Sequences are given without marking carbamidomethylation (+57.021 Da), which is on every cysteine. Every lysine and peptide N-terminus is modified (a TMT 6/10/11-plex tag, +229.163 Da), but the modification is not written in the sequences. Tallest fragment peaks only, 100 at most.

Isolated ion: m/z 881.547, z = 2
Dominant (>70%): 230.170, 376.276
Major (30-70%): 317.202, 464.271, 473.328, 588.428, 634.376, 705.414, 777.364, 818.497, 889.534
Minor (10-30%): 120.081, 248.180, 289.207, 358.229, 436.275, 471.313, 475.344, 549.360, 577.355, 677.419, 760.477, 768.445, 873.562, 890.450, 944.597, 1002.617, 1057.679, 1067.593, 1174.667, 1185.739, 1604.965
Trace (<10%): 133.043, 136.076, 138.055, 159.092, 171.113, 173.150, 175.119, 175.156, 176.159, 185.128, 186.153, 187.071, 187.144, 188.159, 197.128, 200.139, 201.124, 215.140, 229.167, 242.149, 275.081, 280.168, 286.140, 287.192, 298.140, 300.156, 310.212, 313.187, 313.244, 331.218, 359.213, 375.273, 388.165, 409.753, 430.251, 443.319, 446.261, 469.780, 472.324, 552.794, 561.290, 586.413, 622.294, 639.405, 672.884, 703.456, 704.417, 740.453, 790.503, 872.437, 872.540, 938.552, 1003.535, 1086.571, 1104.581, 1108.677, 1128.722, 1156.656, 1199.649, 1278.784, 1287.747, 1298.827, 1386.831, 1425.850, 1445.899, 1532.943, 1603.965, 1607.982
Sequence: SFIGAIAIGDLVK - 0.99
Mods: only the fixed ones | Formula: C77[13C]8H142N16[15N]2O21 | Monoisotopic mass: 1761.0806 Da | Share of listed intensity explained: 66% | Backbone bonds with an ion: 12 of 12 | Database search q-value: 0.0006 | Species: Homo sapiens | Measured neutral mass: 1761.079 Da | Residues the ladder does not order: none
Peak annotations: 230.170 cleaved tag | 376.276 y1 | 464.271 b2 | 705.414 b5 | 588.428 y3 | 889.534 b7 | 818.497 b6 | 634.376 b4 | 317.202 b1 | 760.477 y5 | 577.355 b3 | 944.597 y7 | 436.275 a2 | 1174.667 b10 | 1185.739 y10 | 475.344 y2 | 677.419 a5 | 873.562 y6 | 549.360 a3 | 1002.617 b8 | 1057.679 y8 | 289.207 a1 | 120.081 imm F | 790.503 a6 | 1298.827 y11 | 703.456 y4 | 1287.747 b11 | 313.187 int. GAIA | 1386.831 b12 | 242.149 int. IGA | 872.540 p-H2O++ | 446.261 b2-H2O | 1128.722 y9 | 286.140 int. IGD | 1445.899 y12 | 185.128 int. AI | 171.113 int. IG | 1156.656 b10-H2O

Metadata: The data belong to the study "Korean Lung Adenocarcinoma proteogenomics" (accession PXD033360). Taxon: Homo sapiens. Digested with trypsin. MS2 spectra: HCD, acquired on Q Exactive.